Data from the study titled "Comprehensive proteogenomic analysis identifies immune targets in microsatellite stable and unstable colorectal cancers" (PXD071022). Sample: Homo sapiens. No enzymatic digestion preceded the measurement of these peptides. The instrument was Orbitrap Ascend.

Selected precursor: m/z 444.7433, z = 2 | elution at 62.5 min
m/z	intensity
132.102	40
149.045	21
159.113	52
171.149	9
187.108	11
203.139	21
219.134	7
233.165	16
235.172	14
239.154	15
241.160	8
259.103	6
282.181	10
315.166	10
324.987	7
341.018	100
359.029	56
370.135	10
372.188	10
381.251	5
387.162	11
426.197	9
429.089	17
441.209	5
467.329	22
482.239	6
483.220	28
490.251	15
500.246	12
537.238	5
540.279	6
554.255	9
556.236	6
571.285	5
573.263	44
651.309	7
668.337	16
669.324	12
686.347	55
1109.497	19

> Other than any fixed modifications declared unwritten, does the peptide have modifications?
No reportable modification.

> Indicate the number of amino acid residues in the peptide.
9 residues.

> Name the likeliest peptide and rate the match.
SVQSGNLAL, 0.99

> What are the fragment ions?
132.102 -> y1, 159.113 -> a2, 187.108 -> b2, 203.139 -> y2, 259.103 -> internal-SGN, 315.166 -> b3, 372.188 -> internal-VQSG, 387.162 -> internal-QSGN, 441.209 -> b5-18, 556.236 -> b6-17, 573.263 -> b6, 668.337 -> b7-18, 669.324 -> b7-17, 686.347 -> b7

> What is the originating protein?
Polypyrimidine tract-binding protein 1 (PTBP1, P26599), residues 156 to 164.